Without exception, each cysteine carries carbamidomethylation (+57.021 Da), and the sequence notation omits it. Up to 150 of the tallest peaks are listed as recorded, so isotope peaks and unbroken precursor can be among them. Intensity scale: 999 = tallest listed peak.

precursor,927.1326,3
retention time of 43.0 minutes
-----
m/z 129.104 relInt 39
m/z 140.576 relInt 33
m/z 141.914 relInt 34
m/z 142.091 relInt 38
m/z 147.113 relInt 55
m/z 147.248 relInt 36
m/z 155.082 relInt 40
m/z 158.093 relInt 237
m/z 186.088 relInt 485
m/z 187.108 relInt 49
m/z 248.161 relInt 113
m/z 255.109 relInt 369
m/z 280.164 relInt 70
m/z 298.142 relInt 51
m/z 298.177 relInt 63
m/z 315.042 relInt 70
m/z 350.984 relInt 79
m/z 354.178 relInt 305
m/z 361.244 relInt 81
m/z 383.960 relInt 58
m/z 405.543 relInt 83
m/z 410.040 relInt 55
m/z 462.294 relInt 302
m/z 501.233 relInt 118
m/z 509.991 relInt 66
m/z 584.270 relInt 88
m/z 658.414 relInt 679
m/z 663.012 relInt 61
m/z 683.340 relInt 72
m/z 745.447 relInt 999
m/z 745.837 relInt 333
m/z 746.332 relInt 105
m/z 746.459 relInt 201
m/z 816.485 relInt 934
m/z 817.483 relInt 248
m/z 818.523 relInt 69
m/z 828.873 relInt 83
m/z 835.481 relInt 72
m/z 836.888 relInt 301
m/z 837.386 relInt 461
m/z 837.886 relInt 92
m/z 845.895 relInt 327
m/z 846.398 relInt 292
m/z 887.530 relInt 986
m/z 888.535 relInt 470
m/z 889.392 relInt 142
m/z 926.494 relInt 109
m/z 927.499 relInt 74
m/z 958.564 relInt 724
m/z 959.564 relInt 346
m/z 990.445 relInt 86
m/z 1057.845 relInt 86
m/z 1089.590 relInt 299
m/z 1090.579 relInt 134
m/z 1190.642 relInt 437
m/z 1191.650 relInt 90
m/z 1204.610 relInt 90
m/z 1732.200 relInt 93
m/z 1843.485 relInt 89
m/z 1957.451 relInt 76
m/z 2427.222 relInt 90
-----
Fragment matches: 147.113: y1 +K, 248.161: y2 +T, 361.244: y3 +L, 462.294: y4 +T, 658.414: y6 +PV, 745.447: y7 +S, 816.485: y8 +A, 887.530: y9 +A, 958.564: y10 +A, 1089.590: y11 +M, 1190.642: y12 +T, 1204.610: y23++, 186.088: b2 +NA, 501.233: b5 +SVE, 745.837: b14++, 845.895: b16++ +VT, 129.104: y1-H2O, 255.109: b3-H2O, 354.178: b4-H2O, 584.270: b6-H2O, 683.340: b7-H2O, 836.888: b16-H2O++, 837.386: b16-NH3++, 158.093: a2, 187.108: int. SV, 280.164: int. PVT-H2O, 298.177: int. PVT, 817.483: y8 iso1, 837.886: b16-NH3++ iso1, 846.398: b16++ iso1, 888.535: y9 iso1, 959.564: y10 iso1, 1191.650: y12 iso1
Best hit: NASVETVDNKTSEDVTMAAASPVTLTK
Certainty: almost certain, 99%
Theoretical neutral mass: 2778.3593 Da
Matched intensity: 83%
Bond coverage: 15 of 26
From protein: Uncharacterized protein C11orf24 (C11orf24, Q96F05)
Species: Homo sapiens
Order not fixed by the main ion series: N1-A2, S3-V4, T6-D14, P22-V23

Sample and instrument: Taxon: Homo sapiens. Protein digestion was performed with trypsin. Note that fragmentation was by HCD.